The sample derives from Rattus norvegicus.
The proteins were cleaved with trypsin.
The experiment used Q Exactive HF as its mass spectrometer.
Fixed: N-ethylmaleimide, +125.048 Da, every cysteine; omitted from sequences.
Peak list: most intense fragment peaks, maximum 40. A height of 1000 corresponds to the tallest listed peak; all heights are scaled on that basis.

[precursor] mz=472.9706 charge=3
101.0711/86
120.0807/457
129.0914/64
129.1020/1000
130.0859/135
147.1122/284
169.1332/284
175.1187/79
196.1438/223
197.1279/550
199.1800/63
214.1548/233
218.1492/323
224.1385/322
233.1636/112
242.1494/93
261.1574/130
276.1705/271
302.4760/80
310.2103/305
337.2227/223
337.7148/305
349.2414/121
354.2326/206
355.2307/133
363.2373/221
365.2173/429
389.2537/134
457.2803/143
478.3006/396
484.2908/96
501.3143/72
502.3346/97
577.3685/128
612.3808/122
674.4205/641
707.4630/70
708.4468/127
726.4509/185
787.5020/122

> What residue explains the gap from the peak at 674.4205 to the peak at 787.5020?
Measured gap 113.0815 versus residue mass 113.0841: a match to leucine or isoleucine (L/I).

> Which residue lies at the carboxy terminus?
That is lysine (K).

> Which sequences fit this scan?
QLIFKLPVIFAK
How sure: 99%

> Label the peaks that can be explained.
129.1020: y1-H2O; 674.4205: y6; 197.1279: int. PV; 120.0807: F immonium; 365.2173: y3; 478.3006: y4; 218.1492: y2; 224.1385: b2-H2O; 310.2103: int. LPV; 337.7148: y6(2+); 147.1122: y1; 169.1332: int. PV-CO; 276.1705: int. FK; 214.1548: a2; 337.2227: b3-H2O; 363.2373: b6-H2O(2+); 726.4509: b6-NH3; 457.2803: int. PVIF; 130.0859: y1-NH3; 389.2537: int. IFK; 355.2307: b3; 261.1574: int. IF; 577.3685: y5; 787.5020: y7; 612.3808: b5-H2O; 233.1636: int. IF-CO; 502.3346: int. LIFK; 484.2908: b4-H2O; 242.1494: b2; 101.0711: a1

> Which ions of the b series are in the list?
b2 and b3.

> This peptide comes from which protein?
EH domain-containing protein 2 (Ehd2, Q4V8H8), residues 330 to 341.